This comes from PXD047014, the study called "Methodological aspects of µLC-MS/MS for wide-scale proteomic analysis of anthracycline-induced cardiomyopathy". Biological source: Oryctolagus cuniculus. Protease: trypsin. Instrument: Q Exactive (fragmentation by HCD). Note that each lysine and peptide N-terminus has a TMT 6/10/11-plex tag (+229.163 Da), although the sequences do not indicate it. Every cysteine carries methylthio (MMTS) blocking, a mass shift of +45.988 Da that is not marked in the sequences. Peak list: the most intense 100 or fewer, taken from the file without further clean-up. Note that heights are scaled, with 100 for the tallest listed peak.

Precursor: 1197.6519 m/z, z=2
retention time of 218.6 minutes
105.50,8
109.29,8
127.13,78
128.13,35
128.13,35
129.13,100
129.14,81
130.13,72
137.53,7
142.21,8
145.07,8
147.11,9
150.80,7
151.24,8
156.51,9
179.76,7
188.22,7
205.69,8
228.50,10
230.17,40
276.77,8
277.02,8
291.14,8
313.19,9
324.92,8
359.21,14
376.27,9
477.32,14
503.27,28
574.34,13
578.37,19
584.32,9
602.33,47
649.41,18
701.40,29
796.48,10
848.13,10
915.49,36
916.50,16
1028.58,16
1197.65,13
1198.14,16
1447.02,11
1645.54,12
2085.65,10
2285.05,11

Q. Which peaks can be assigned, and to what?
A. 376.27 [y(1)]; 477.32 [y(2)]; 578.37 [y(3)]; 649.41 [y(4)]; 796.48 [y(5)]; 359.21 [b(1)]; 503.27 [b(3)]; 602.33 [b(4)]; 701.40 [b(5)]; 915.49 [b(7)]; 1028.58 [b(8)]; 584.32 [b(4)-H2O]; 574.34 [a(4)]; 1197.65 [precursor(2+)]; 230.17 [whole tag]; 127.13 [reporter]; 128.13 [reporter]; 128.13 [reporter]; 129.13 [reporter]; 129.14 [reporter]; 130.13 [reporter]; 916.50 [b(7) isotope]; 1198.14 [precursor(2+) isotope]

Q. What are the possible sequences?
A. EGSVVVDLAAEAGGNFATTK (prob. 99%)

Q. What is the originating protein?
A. NAD(P) transhydrogenase, mitochondrial (NNT, A0A5F9CG18), residues 339 to 358.

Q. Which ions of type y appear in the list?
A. y1, y2, y3, y4 and y5.

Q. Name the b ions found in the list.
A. b1, b3, b4, b5, b7 and b8.

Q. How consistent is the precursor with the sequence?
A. The expected m/z is 1197.6495, making the error +2.0 ppm.